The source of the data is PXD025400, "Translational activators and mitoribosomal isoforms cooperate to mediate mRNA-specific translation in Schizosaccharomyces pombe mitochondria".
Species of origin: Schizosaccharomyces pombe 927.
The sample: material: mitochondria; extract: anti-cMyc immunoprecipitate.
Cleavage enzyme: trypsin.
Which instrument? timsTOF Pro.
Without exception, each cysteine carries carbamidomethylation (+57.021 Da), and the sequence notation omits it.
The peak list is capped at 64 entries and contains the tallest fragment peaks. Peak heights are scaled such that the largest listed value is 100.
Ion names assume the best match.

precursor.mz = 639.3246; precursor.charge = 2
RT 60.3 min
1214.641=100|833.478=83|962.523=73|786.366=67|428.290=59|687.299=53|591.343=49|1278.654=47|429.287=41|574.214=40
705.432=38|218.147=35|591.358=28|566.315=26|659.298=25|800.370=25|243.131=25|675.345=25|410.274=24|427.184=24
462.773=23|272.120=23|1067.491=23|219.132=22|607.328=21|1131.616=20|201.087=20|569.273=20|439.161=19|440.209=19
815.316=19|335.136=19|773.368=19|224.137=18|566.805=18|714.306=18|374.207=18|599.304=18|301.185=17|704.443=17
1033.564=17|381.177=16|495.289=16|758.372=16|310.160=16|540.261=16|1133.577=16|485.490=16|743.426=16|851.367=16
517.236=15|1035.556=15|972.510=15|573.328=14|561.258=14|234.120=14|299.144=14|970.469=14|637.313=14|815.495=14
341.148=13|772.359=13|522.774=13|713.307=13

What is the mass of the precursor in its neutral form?
1276.635 Da, which is the difference m/z − 1.00728 multiplied by 2.

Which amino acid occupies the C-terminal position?
Lysine, K.

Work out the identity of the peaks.
218.147 -> y2 | 428.290 -> y4 | 591.343 -> y5 | 704.443 -> y6 | 833.478 -> y7 | 962.523 -> y8 | 1033.564 -> y9 | 574.214 -> b5 | 687.299 -> b6 | 410.274 -> y4-18 | 381.177 -> b4-64 | 786.366 -> b7-64 | 607.328 -> p-64^2 | 374.207 -> internal-LYP | 427.184 -> internal-PAEE

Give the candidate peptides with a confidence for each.
M(ox)PAEELYPLAK 99%

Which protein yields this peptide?
LSM1-LSM7 complex subunit lsm1 (lsm1, P87173), residues 98 to 108.